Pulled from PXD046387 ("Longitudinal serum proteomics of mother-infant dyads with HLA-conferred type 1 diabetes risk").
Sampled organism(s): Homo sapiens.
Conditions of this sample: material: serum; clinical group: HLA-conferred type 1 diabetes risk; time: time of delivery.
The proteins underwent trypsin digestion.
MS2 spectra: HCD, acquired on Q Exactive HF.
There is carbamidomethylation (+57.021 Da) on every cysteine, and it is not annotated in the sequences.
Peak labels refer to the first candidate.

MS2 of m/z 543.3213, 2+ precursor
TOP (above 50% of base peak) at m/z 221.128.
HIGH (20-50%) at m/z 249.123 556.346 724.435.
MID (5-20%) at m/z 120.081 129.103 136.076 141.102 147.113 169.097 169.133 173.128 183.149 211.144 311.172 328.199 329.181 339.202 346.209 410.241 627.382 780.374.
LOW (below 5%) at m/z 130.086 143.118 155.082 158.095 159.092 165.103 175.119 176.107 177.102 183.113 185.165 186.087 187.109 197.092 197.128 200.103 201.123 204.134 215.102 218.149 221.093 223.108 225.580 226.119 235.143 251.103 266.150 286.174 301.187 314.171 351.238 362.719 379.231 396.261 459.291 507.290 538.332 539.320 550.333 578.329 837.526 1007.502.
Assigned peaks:
mz,ion
120.081,immonium F
129.103,y1-18
130.086,y1-17
141.102,int PA-28
147.113,y1
169.097,int PA
183.149,int IP-28
200.103,int QA
201.123,y2-17
211.144,int IP
218.149,y2
221.128,a2
249.123,b2
266.150,int PAP
328.199,y3-18
329.181,y3-17
339.202,int PIQ
346.209,y3
362.719,y7^2+
379.231,int IPAP
410.241,int APIQ
459.291,y4
507.290,int PAPIQ
539.320,y5-17
556.346,y5
578.329,int PAPIQA
627.382,y6
724.435,y7
837.526,y8
ID: TFIPAPIQAK
Reliability: 99%
Runners-up: none
Modified residues: none; Molecular formula: C52H84N12O13; Theoretical neutral mass: 1084.6281 Da; Error: -0.0 ppm; Share of listed intensity explained: 76%; Taxon: Homo sapiens; Termini: one end was not made by the enzyme